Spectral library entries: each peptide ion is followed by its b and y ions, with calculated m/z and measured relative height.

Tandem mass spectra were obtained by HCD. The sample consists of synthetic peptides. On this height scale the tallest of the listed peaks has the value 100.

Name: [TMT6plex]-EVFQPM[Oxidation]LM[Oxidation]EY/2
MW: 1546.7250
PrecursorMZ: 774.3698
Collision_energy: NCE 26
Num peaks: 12
311.1237 1 y2
359.2128 3 b1
458.1591 11 y3
458.2812 6 b2
571.2432 5 y4
605.3496 14 b3
733.4082 100 b4
815.3314 23 y6
830.4610 2 b5
977.4964 29 b6
1090.5804 22 b7
1237.6158 6 b8

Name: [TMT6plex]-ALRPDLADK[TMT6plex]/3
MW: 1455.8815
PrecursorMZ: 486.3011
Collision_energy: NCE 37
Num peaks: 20
285.6999 16 b3++
301.2073 9 b1
334.2263 1 b4++
376.2757 44 y1
391.7397 100 b5++
414.2914 11 b2
444.2554 3 y6++
448.2818 5 b6++
483.8003 4 b7++
491.3027 27 y2
541.3138 34 b8++
562.3398 33 y3
570.3925 3 b3
578.8480 3 y8++
675.4238 39 y4
782.4722 4 b5
790.4508 4 y5
887.5035 13 y6
895.5563 1 b6
1081.6204 2 b8

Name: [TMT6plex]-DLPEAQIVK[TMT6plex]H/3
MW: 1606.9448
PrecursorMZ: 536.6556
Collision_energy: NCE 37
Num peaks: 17
156.0768 38 y1
257.1710 10 y2++
306.7052 11 y3++
345.1971 15 b1
363.2472 4 y4++
458.2812 63 b2
513.3347 62 y2
575.8427 3 y8++
612.4031 45 y3
684.3766 100 b4
725.4871 18 y4
726.9449 14 b9++
755.4137 51 b5
883.4723 66 b6
924.5828 5 y6
996.5563 13 b7
1095.6248 9 b8

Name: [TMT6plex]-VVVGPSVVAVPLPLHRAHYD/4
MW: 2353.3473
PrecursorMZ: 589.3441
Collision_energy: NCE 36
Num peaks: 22
297.1081 7 y2
329.2386 19 b1
399.6857 7 y6++
406.8841 6 y10+++
428.3070 31 b2
434.1670 6 y3
504.7541 100 y8++
527.3754 45 b3
561.2961 10 y9++
584.3969 74 b4
609.8226 66 y10++
659.3568 13 y11++
661.3052 8 y5
694.8753 12 y12++
744.4095 11 y13++
768.4817 42 b6
798.3641 15 y6
867.5501 32 b7
911.4482 8 y7
1008.5010 76 y8
1121.5851 6 y9
1218.6378 38 y10

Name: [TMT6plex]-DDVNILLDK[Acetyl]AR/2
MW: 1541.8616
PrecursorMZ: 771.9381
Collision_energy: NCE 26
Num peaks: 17
175.1190 26 y1
345.1971 25 b1
416.2616 100 y3
460.2241 76 b2
531.2885 11 y4
559.2925 14 b3
644.3726 9 y5
673.3354 19 b4
757.4567 17 y6
786.4195 28 b5
870.5407 6 y7
899.5035 17 b6
984.5837 7 y8
1012.5876 7 b7
1083.6521 14 y9
1127.6146 24 b8
1198.6790 4 y10

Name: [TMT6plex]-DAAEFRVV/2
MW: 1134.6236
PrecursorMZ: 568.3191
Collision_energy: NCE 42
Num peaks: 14
118.0863 5 y1
217.1547 9 y2
345.1971 36 b1
373.2558 5 y3
416.2343 28 b2
460.2454 28 b6++
487.2714 58 b3
509.7796 2 b7++
520.3242 49 y4
616.3140 100 b4
649.3668 2 y5
720.4039 5 y6
763.3824 19 b5
791.4410 44 y7

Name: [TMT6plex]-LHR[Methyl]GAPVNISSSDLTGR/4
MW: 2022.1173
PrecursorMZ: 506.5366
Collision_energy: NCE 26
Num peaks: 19
232.1404 2 y2
260.1677 1 b5+++
333.1881 9 y3
363.5557 9 b8+++
368.1852 2 y7++
389.7479 4 b5++
401.2504 1 b9+++
430.2611 5 b10+++
446.2722 9 y4
487.8085 18 b7++
544.8300 100 b8++
561.2991 10 y5
601.3720 25 b9++
644.8880 7 b10++
648.3311 11 y6
688.4040 2 b11++
735.3632 21 y7
789.4335 5 b13++
822.3952 14 y8

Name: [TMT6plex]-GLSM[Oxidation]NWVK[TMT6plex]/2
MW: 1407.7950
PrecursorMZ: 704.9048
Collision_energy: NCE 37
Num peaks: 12
287.1917 40 b1
376.2757 100 y1
400.2757 41 b2
475.3441 43 y2
487.3078 38 b3
634.3431 6 b4
661.4235 26 y3
748.3861 11 b5
775.4664 24 y4
934.4654 7 b6
1009.5338 2 y6
1033.5338 6 b7

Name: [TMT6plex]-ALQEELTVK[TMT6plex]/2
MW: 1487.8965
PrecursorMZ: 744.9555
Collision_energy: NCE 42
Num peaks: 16
301.2073 100 b1
376.2757 77 y1
414.2914 54 b2
475.3441 28 y2
542.3500 38 b3
576.3918 32 y3
671.3926 33 b4
689.4759 19 y4
800.4351 46 b5
818.5185 11 y5
913.5192 21 b6
947.5611 10 y6
1014.5669 14 b7
1075.6196 6 y7
1113.6353 4 b8
1188.7037 4 y8

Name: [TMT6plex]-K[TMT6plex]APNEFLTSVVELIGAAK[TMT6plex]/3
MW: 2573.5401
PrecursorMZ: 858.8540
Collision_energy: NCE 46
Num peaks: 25
294.2177 4 b1++
329.7362 9 b2++
376.2757 27 y1
378.2626 2 b3++
435.2841 17 b4++
447.3128 20 y2
499.8054 100 b5++
518.3500 12 y3
573.3396 79 b6++
575.3714 48 y4
587.4281 25 b1
629.8817 45 b7++
658.4652 10 b2
658.9030 4 y11++
680.4055 20 b8++
688.4555 19 y5
723.9215 11 b9++
773.4557 1 b10++
801.5396 7 y6
869.5609 5 b4
930.5822 4 y7
998.6035 12 b5
1029.6505 3 y8
1145.6719 8 b6
1258.7560 3 b7